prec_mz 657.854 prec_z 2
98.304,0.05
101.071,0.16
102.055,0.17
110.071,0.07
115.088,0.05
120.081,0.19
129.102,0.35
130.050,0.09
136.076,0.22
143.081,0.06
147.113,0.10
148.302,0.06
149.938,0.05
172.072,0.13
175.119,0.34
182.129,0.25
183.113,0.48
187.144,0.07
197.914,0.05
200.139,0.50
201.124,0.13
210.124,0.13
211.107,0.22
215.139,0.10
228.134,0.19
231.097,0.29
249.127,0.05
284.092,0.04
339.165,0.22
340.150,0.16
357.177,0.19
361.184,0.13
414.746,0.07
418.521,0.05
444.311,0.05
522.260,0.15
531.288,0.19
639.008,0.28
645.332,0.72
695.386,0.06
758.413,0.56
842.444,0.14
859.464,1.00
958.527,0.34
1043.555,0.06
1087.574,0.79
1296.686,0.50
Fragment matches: 175.119 y1 | 361.184 y3 | 531.288 y5 | 645.332 y6 | 758.413 y7 | 859.464 y8 | 958.527 y9 | 1087.574 y10 | 228.134 b2 | 357.177 b3 | 842.444 y8-NH3 | 210.124 b2-H2O | 211.107 b2-NH3 | 339.165 b3-H2O | 340.150 b3-NH3 | 101.071 a1 | 200.139 a2 | 172.072 internal NG | 183.113 internal VT-H2O | 187.144 internal TI-CO | 201.124 internal VT | 215.139 internal TI | 102.055 imm. E
Proposed peptide: QVEVTINGIGER
How sure: confident, 99%
Other candidates: none
Matched intensity: 69%; Cleavages seen: 8 of 11; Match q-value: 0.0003; Observed mass: 1313.693 Da

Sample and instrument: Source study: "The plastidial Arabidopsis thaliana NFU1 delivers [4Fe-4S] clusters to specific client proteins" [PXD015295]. Organism of origin: Arabidopsis thaliana. Conditions of this sample: material: seedlings; time: 14 days; extract: anti-GFP co-immunoprecipitate. Digest: trypsin. Tandem mass spectra were obtained on Q Exactive. The peak lists were processed by MaxQuant, which moves fragments of known charge to their 1+ m/z.